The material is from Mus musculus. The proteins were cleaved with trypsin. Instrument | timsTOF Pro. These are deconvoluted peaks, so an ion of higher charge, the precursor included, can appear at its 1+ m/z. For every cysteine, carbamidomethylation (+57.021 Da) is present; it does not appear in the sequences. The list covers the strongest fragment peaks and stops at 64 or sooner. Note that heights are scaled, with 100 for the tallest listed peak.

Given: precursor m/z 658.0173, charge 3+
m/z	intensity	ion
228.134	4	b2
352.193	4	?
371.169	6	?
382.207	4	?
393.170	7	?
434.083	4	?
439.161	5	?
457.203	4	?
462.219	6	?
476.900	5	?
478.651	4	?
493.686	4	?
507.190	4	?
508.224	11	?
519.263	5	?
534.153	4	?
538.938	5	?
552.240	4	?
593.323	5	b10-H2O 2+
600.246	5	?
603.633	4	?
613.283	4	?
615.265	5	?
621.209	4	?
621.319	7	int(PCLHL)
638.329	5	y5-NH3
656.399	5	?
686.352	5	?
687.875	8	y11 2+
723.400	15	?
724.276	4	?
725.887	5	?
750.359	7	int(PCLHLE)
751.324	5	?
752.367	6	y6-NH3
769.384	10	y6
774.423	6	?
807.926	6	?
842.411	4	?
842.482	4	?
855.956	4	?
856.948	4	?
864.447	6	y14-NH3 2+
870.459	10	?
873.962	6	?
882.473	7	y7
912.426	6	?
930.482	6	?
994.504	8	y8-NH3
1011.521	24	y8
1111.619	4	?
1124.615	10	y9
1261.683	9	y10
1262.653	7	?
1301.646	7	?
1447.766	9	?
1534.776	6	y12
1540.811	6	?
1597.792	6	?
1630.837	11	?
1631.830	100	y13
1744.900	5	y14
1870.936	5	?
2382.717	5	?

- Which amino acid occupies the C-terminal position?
  That is arginine (R).

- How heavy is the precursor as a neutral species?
  The value is 1971.030 Da, the product of (m/z − 1.00728) and 3.

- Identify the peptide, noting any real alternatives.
  LNIPCLHLEINHTIER, firm, 99%

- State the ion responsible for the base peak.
  That's y13 at m/z 1631.830, in other words the last 13 residues (PCLHLEINHTIER), charge 1+.